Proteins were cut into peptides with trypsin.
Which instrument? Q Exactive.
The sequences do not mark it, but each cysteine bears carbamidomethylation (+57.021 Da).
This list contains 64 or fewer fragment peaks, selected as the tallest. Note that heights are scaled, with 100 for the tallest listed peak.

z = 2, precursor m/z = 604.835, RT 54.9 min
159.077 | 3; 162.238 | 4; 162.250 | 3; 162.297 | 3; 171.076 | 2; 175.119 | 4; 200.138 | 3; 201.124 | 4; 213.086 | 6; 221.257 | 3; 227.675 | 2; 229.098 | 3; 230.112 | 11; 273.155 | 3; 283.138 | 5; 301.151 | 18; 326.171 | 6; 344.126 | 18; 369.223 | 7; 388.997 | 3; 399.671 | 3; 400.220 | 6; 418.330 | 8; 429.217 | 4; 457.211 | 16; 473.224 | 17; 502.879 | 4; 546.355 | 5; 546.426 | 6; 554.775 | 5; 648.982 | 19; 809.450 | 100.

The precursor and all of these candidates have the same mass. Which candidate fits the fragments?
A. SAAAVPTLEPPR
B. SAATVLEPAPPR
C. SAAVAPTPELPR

Answer: A
How many b and y ions match? 7 for A, 4 for B and 5 for C.

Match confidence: 0.99
Assignments: 159.077 b(2), 175.119 y(1), 230.112 b(3), 273.155 a(4), 283.138 b(4)-H2O, 301.151 b(4), 369.223 y(3), 400.220 b(5), 809.450 y(7)